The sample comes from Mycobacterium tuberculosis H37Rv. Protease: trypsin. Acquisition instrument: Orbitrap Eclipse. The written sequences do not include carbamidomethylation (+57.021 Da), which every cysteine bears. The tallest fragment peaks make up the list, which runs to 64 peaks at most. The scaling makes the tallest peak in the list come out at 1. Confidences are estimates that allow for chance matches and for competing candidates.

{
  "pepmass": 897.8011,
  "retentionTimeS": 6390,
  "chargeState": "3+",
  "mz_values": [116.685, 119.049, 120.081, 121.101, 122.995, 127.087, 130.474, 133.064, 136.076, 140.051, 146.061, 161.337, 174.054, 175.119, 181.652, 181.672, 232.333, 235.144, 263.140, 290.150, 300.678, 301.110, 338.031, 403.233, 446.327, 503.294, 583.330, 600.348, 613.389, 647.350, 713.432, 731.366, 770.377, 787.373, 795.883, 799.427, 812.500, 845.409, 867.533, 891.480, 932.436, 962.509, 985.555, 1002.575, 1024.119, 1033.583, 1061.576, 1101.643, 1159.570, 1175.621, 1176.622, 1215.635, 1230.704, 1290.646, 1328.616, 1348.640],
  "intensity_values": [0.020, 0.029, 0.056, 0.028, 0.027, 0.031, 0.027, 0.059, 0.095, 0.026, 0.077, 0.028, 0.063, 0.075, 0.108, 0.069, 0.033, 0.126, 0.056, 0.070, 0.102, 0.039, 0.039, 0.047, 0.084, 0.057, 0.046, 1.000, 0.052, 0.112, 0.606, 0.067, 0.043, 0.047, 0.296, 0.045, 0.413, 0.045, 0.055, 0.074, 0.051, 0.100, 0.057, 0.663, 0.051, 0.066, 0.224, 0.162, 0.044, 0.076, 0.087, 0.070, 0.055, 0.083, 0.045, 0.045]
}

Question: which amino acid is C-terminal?
Arginine, i.e. R.

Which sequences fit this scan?
YVDLRPFAVNDGNEVW[+3.9949]VLPGGLTR (90%)

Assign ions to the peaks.
120.081 = immonium F; 136.076 = immonium Y; 175.119 = y1; 235.144 = a2; 263.140 = b2; 290.150 = internal-VW[+3.9949]; 300.678 = y6(2+); 403.233 = internal-W[+3.9949]VL; 503.294 = y5; 600.348 = y6; 647.350 = b5; 713.432 = y7; 731.366 = b13(2+); 787.373 = b14-NH3(2+); 795.883 = b14(2+); 812.500 = y8; 845.409 = b15(2+); 891.480 = b7; 962.509 = b8; 985.555 = y9-NH3; 1002.575 = y9; 1033.583 = a9; 1061.576 = b9; 1101.643 = y10; 1175.621 = b10; 1176.622 = b10 M+1; 1290.646 = b11

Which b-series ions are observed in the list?
b2, b5, b7, b8, b9, b10, b11, b13, b14 and b15.